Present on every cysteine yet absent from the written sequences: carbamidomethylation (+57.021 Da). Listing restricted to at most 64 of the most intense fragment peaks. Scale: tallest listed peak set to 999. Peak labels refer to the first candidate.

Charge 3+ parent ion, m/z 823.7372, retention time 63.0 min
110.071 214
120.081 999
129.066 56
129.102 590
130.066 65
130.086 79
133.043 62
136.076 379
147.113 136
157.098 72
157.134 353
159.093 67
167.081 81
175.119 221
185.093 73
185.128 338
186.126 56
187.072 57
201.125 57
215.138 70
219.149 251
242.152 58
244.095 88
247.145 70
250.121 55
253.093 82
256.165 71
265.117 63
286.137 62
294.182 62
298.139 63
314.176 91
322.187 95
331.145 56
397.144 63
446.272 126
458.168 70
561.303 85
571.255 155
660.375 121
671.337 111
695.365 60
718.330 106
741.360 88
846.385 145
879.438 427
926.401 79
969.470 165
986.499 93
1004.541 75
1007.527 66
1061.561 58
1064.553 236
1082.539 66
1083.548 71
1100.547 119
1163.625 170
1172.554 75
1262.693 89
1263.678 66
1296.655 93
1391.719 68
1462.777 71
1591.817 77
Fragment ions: y1+ +R (175.119), y2+ +F (322.187), y7+ (879.438), y8+ +K (1007.527), y9+ +G (1064.553), y10+ +V (1163.625), y11+ +V (1262.693), y12+ +E (1391.719), y13+ +A (1462.777), y14+ +E (1591.817), b2+ +AL (185.128), b3+ +E (314.176), a2+ (157.134), int VG-CO (129.102), int VG (157.098), int PS-H2O (167.081), int PS (185.093), int GK (186.126), int VVG (256.165), int CGI (331.145), immonium F (120.081), immonium C(cam) (133.043), immonium Y (136.076)
Leading candidate: ALEYACGIEAEVVGKPSPEFFR
ID confidence: highly likely
Modifications: only the fixed ones; Elemental formula: C112H169N27O34S; Monoisotopic mass: 2468.2046 Da; Mass error: -6.0 ppm; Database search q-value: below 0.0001; Taxon: Oryctolagus cuniculus; Neutral mass: 2468.190 Da; Residues whose order the peaks leave open: A1-L2, Y4-I8, P16-F20
Looks chimeric with: FVDGLMIHSGDPVNYYVDTAVR [z=3] - b2+ (247.145), y4+ (446.272), y5+ (561.303), y8+ (986.499), y11+ (1296.655)

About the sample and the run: Organism(s): Oryctolagus cuniculus. Sample details: material: brain-derived extracellular vesicles. Enzymatic digestion was performed using trypsin. The experiment used Orbitrap Exploris 240 as its mass spectrometer.